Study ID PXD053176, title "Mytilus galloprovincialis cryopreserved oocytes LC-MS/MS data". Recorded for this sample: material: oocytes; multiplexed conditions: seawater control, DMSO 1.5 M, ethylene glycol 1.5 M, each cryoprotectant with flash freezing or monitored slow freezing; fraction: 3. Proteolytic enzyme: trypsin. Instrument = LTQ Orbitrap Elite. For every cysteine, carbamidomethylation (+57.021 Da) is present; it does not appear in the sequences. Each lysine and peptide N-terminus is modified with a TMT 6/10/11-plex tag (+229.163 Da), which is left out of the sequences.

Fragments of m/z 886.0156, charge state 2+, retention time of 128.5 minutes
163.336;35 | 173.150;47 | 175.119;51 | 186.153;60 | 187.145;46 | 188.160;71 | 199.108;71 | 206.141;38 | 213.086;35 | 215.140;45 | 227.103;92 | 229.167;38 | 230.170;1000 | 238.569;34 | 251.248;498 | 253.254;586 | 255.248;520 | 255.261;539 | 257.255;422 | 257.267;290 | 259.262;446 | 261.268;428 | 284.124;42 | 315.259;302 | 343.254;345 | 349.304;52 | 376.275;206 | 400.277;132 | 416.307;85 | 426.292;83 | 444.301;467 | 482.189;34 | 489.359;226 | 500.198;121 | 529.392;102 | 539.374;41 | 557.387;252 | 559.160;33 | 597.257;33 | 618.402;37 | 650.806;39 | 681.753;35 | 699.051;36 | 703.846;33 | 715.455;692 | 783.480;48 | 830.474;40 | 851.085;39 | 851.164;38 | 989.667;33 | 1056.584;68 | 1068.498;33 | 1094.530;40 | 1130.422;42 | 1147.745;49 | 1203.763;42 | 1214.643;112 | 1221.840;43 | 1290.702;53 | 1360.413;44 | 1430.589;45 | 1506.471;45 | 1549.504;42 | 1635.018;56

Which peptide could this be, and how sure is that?
ITLPEGTDPELK
Assignment confidence: secure

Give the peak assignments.
230.170 → tag ion
715.455 → y(4)
444.301 → b(2)
343.254 → b(1)
315.259 → a(1)
557.387 → b(3)
489.359 → y(2)
376.275 → y(1)
500.198 → internal PEGTD
1214.643 → y(9)
529.392 → a(3)
416.307 → a(2)
426.292 → b(2)-H2O
1056.584 → b(8)
783.480 → b(5)
284.124 → internal PEG
539.374 → b(3)-H2O
830.474 → y(5)
618.402 → y(3)

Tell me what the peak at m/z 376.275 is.
The ion at m/z 376.275 is y(1), corresponding to the last residue (K), charge 1+.